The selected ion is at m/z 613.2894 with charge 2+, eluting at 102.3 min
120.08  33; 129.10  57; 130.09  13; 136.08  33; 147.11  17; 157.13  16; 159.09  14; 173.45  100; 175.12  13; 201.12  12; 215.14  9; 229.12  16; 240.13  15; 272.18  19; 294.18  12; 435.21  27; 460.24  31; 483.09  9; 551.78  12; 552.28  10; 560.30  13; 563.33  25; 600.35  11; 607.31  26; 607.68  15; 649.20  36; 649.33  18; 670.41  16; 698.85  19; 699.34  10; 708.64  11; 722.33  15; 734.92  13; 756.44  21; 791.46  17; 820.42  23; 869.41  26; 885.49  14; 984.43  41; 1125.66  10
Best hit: GAIDFDFPESK, 99%
Mods: none | Chemical formula: C56H80N12O19 | Calculated monoisotopic mass: 1224.5663 Da | Cleavages seen: 6 of 10 | Neutral mass: 1224.564 Da | Residues the ladder does not order: G1-I3, P8-S10
Assigned peaks:
120.08: Imm-F
129.10: y1-18
130.09: y1-17
147.11: y1
435.21: y7^2
460.24: y4
607.31: y5
722.33: y6
869.41: y7
984.43: y8

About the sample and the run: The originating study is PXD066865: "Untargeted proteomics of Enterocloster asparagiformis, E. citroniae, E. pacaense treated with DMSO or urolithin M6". Anaerobic cultures treated 4 h with 50 µM urolithin M6 or DMSO; cells pelleted, PBS-washed, sonicated in Tris/NaCl lysis buffer with protease inhibitors; soluble proteins analysed by untargeted LC-MS/MS on an Orbitrap Fusion. The sample: material: cell lysate; treatment: vehicle (DMSO); time: 4 h. The peptides result from digestion with trypsin. Acquisition instrument: Orbitrap Fusion.